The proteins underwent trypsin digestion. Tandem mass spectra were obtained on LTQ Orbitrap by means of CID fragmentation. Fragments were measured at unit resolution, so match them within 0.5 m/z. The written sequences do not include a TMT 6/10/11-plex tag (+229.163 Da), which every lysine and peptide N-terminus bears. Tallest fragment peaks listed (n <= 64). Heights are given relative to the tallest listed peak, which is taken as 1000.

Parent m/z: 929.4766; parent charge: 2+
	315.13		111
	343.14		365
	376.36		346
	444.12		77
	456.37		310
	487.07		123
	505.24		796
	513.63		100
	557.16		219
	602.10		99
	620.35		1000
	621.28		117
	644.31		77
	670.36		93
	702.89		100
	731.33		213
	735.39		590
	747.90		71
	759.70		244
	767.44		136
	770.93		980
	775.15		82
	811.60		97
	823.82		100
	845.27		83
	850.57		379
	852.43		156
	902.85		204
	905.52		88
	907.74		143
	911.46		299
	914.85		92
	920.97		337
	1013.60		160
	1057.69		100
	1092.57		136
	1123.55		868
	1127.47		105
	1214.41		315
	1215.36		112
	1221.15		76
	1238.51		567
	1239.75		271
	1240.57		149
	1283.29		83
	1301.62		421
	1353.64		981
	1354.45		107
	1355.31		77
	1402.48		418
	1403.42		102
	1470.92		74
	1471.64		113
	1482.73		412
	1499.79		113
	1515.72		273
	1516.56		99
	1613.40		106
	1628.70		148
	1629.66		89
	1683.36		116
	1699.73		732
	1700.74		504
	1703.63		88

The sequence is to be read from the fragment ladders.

The precursor m/z of 929.4766 at charge 2+ translates to a neutral mass of 1856.939 Da.

From a start of water plus a proton (19.018), the y ions read from the C-terminal end:
y1 376.36: +357.34 = K(+229.16)
y2 505.24: +128.88 = E
y3 620.35: +115.11 = D
y4 735.39: +115.04 = D
y5 850.57: +115.18 = D
y6 1013.60: +163.03 = Y
y7 1127.47: +113.87 = N
y8 1214.41: +86.94 = S
y9 1301.62: +87.21 = S
y10 1402.48: +100.86 = T
y11 1515.72: +113.24 = L/I
Whole peptide (MH+) minus the last y ion: 342.23 = L/I with the terminal +229.16

b series from the N-terminal end, starting value H+ (1.007):
b1 343.14: +342.13 = L/I with the terminal +229.16
b2 456.37: +113.23 = L/I
b3 557.16: +100.79 = T
b4 644.31: +87.15 = S
b5 731.33: +87.02 = S
b6 845.27: +113.94 = N
b8 1123.55: +278.28 = a gap consistent with D + Y, or F + M, or M + M(+15.99)
b9 1238.51: +114.96 = D
b10 1353.64: +115.13 = D
b11 1482.73: +129.09 = E
Last b -> MH+ - H2O (whole peptide): 357.21 = K(+229.16)

Peptide match LLTSSNYDDDEK; calc. mass 1856.941 Da. Note that the steps do not separate L from I.

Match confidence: high, 99%
What each peak is: 376.36 [y1] | 505.24 [y2] | 620.35 [y3] | 735.39 [y4] | 850.57 [y5] | 1013.60 [y6] | 1127.47 [y7] | 1214.41 [y8] | 1301.62 [y9] | 1402.48 [y10] | 1515.72 [y11] | 343.14 [b1] | 456.37 [b2] | 557.16 [b3] | 644.31 [b4] | 731.33 [b5] | 845.27 [b6] | 1123.55 [b8] | 1238.51 [b9] | 1353.64 [b10] | 1482.73 [b11] | 315.13 [a1] | 621.28 [y3 isotope] | 1215.36 [y8 isotope] | 1354.45 [b10 isotope] | 1403.42 [y10 isotope] | 1516.56 [y11 isotope]